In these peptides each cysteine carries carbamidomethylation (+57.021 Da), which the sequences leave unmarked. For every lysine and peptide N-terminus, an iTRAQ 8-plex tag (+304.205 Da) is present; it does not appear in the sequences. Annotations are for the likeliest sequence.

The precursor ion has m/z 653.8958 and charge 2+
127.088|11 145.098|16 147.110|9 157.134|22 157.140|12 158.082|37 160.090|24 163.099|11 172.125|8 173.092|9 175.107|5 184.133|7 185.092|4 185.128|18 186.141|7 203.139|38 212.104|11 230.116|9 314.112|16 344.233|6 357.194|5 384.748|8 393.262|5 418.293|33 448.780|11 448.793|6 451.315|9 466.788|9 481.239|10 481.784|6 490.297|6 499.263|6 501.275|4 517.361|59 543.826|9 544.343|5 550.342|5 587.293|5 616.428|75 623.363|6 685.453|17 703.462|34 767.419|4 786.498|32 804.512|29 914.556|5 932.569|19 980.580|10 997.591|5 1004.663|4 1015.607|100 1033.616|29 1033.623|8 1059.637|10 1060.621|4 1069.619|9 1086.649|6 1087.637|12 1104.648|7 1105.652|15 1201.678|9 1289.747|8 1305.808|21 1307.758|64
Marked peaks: y2+ = 203.14 | b1+ = 418.29 | b2+ = 517.36 | b3+ = 616.43 | b4+ = 703.46 | b5+ = 804.51 | b6+ = 932.57 | b7+ = 1033.62 | b8+ = 1104.65 | y2-H2O+ = 185.13 | y6-NH3+ = 587.29 | b4-H2O+ = 685.45 | b5-H2O+ = 786.50 | b6-H2O+ = 914.56 | b7-H2O+ = 1015.61 | b8-H2O+ = 1086.65 | b8-NH3+ = 1087.64 | internal TA-CO = 145.10 | internal TA = 173.09
Candidate: LVVSTQTALA
Confidence: 99%
Modified residues: only the fixed ones
Theoretical neutral mass: 1305.7811 Da
Mass error: -3.1 ppm
Backbone bonds with an ion: 8 of 9
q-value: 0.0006
Source protein: Albumin (ALB, P02769)
Observed mass: 1305.777 Da
Order taken from the database: L9-A10

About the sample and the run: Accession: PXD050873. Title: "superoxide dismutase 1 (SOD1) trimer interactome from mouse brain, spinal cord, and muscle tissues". Organism: Mus musculus. Proteins were proteolysed with trypsin. The mass spectrometer used for acquisition was 5800 TOF/TOF.